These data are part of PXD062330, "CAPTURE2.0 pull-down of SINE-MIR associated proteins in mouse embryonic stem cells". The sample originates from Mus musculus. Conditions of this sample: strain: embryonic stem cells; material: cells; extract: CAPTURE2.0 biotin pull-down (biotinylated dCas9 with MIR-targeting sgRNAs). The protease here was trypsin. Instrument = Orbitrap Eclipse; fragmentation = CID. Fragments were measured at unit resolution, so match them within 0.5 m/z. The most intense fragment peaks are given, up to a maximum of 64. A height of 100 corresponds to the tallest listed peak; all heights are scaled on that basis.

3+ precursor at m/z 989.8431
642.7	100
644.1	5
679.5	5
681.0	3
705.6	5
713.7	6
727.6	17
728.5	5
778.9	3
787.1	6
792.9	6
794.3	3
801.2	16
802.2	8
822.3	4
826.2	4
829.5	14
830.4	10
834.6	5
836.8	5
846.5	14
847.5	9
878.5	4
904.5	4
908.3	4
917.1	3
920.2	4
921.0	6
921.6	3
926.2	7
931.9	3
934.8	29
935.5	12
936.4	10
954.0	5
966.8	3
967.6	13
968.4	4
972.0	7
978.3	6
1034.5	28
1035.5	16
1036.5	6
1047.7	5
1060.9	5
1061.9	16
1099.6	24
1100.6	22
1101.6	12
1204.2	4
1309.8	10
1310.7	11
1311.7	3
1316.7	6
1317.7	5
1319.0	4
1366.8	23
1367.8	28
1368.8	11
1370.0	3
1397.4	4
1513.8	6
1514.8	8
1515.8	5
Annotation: y7+ 846.5; y10+ +PGV 1099.6; y12+ +PI 1309.8; y13+ +G 1366.8; y14+ +F 1513.8; y15++ +H 826.2; b6+ 935.5; b7+ +V 1034.5; b10+ +PAN 1316.7; b11++ +H 727.6; b12++ +F 801.2; b15++ +GPI 934.8; b13++ or y7-NH3+ 829.5; y7+ M+1 847.5; b7+ M+1 1035.5; b10+ M+1 1317.7
Sequence: [TMT6plex]-TTEC[Carbamidomethyl]TIVPANHFGPIPGVPVGTMWR at M+1
Confidence: 0.70
Could also be: [TMT6plex]-TTEC[Carbamidomethyl]TIVPAN[Deamidated]HFGPIPGVPVGTMWR (prob. 0.10)
A deamidated peptide is hard to tell from a heavier isotope of the unmodified one.